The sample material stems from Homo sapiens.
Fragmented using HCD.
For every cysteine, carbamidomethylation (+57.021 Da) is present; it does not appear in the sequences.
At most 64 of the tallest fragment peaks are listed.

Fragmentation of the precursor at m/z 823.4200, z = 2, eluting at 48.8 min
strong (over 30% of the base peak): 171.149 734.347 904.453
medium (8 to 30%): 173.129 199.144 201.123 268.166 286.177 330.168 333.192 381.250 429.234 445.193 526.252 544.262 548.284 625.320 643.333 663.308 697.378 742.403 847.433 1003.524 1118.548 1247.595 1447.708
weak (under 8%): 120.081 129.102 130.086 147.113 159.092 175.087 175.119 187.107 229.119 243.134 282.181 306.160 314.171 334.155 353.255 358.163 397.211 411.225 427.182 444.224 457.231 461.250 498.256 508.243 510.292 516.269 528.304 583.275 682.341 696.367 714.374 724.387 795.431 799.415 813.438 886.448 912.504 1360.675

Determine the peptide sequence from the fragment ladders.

For precursor m/z 823.4200 and charge 2+: neutral mass 1644.825 Da.

Take water plus a proton (19.018) as the start and read the y series from the C-terminus:
y1 147.113: +128.095 = K
y2 333.192: +186.079 = W
y3 461.250: +128.058 = Q
y4 548.284: +87.034 = S
y5 663.308: +115.024 = D
y6 734.347: +71.039 = A
y7 847.433: +113.086 = L/I
y8 904.453: +57.020 = G
y9 1003.524: +99.071 = V
y10 1118.548: +115.024 = D
y11 1247.595: +129.047 = E
y12 1360.675: +113.080 = L/I
y13 1447.708: +87.033 = S
From the last y ion to the intact peptide (MH+): 198.12 = perhaps V + V

b ladder (N-terminus first), start = proton (1.007):
b2 199.144: +198.137 = perhaps V + V
b3 286.177: +87.033 = S
b5 528.304: +242.127 = a gap that could be E + L/I, or K + N
b6 643.333: +115.029 = D
b7 742.403: +99.070 = V
b8 799.415: +57.012 = G
b9 912.504: +113.089 = L/I

Sequence with mass gaps: [198.137]SLEDVGLADSQWK. Read L as L or I.

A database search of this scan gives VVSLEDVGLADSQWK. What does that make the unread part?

Gap 198.137 -> VV (198.137)
Total: 1644.836 Da calculated, 1644.825 Da from the precursor.

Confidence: 90%
Fragment annotation: 147.113 -> y1; 333.192 -> y2; 461.250 -> y3; 548.284 -> y4; 663.308 -> y5; 734.347 -> y6; 847.433 -> y7; 904.453 -> y8; 1003.524 -> y9; 1118.548 -> y10; 1247.595 -> y11; 1360.675 -> y12; 1447.708 -> y13; 199.144 -> b2; 286.177 -> b3; 528.304 -> b5; 643.333 -> b6; 742.403 -> b7; 799.415 -> b8; 912.504 -> b9; 129.102 -> y1-18; 130.086 -> y1-17; 444.224 -> y3-17; 886.448 -> y8-18; 268.166 -> b3-18; 381.250 -> b4-18; 510.292 -> b5-18; 625.320 -> b6-18; 724.387 -> b7-18; 171.149 -> a2; 173.129 -> int SL-28; 187.107 -> int VS; 201.123 -> int SL; 243.134 -> int LE; 330.168 -> int SLE; 358.163 -> int LED; 429.234 -> int VSLE; 445.193 -> int SLED; 457.231 -> int LEDV; 159.092 -> Imm-W